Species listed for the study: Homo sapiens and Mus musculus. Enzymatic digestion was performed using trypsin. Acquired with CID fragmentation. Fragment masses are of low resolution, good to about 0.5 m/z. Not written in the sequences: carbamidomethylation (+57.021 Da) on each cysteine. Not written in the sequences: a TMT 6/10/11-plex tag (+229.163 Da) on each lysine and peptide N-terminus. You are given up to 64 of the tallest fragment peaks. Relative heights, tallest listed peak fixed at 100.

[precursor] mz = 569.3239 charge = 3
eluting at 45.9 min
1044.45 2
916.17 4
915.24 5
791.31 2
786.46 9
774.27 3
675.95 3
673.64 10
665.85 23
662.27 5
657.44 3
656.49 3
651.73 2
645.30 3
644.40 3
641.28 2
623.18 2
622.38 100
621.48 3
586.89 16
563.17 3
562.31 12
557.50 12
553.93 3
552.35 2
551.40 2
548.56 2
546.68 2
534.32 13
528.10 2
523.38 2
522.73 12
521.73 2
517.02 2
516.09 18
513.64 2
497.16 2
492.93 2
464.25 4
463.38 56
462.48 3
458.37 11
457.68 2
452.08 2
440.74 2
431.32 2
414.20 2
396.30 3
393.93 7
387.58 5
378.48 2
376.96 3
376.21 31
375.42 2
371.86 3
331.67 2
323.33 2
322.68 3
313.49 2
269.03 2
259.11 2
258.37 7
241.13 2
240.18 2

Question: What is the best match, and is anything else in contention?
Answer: LAMQLEEQASK
Certainty: secure

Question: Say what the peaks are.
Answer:
* 376.21 = y1
* 463.38 = y2
* 534.32 = y3
* 662.27 = y4
* 786.46 = b5
* 393.93 = b5 2+
* 458.37 = b6 2+
* 522.73 = b7 2+
* 586.89 = b8 2+
* 622.38 = b9 2+
* 665.85 = b10 2+
* 644.40 = y4-H2O
* 464.25 = y2 isotope

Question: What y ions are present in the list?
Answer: y1, y2, y3 and y4.

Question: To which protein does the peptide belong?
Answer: Kinesin-like protein KIF2C (Kif2c, Q922S8, Mus musculus), residues 702 to 712.